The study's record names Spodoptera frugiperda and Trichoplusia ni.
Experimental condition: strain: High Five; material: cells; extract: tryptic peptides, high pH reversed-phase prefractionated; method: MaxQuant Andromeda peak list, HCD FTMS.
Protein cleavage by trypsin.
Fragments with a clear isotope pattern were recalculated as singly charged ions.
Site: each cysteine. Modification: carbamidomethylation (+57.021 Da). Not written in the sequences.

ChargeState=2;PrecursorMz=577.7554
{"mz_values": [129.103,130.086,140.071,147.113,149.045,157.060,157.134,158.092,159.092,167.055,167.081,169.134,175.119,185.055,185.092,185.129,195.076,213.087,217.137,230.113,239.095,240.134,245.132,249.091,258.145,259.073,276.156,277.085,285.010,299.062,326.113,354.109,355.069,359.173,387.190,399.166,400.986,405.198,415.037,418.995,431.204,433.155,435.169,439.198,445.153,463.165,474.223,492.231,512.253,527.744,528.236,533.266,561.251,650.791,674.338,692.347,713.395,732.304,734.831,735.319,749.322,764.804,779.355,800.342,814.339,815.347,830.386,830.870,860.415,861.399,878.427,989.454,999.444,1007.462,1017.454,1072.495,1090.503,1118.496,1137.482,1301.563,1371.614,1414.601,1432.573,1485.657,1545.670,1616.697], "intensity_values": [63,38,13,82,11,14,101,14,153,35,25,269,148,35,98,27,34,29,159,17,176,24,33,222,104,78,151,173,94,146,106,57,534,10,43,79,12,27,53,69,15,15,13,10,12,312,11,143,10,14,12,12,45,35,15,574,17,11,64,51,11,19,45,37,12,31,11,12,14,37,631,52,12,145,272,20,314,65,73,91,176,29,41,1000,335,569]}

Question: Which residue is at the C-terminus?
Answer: K = lysine.

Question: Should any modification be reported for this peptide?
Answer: Yes (oxidation on M1).

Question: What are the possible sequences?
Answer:
  M(ox)EWLSSEEK: 0.99

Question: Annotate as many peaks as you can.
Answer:
147.113  y1+ +K
276.156  y2+ +E
405.198  y3+ +E
492.231  y4+ +S
692.347  y6+ +LS
878.427  y7+ +W
1007.462  y8+ +E
277.085  b2+ +M(ox)E
463.165  b3+ +W
129.103  y1-H2O+
130.086  y1-NH3+
258.145  y2-H2O+
387.190  y3-H2O+
474.223  y4-H2O+
561.251  y5-H2O+
674.338  y6-H2O+
860.415  y7-H2O+
861.399  y7-NH3+
431.204  y7-NH3++
989.454  y8-H2O+
213.087  b2-CH4SO+
259.073  b2-H2O+
399.166  b3-CH4SO+
445.153  b3-H2O+
512.253  b4-CH4SO+
732.304  b6-H2O+
249.091  a2+
435.169  a3+
433.155  internal-SSEE
159.092  immonium W

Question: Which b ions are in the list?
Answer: b2 and b3.

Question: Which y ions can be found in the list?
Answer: y1, y2, y3, y4, y6, y7 and y8.

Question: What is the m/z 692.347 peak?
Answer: The signal at m/z 692.347 is annotated y6+: the last 6 residues (LSSEEK), charge 1+.

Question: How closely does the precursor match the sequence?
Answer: The theoretical value, m/z 577.7553, yields a relative error of +0.1 ppm.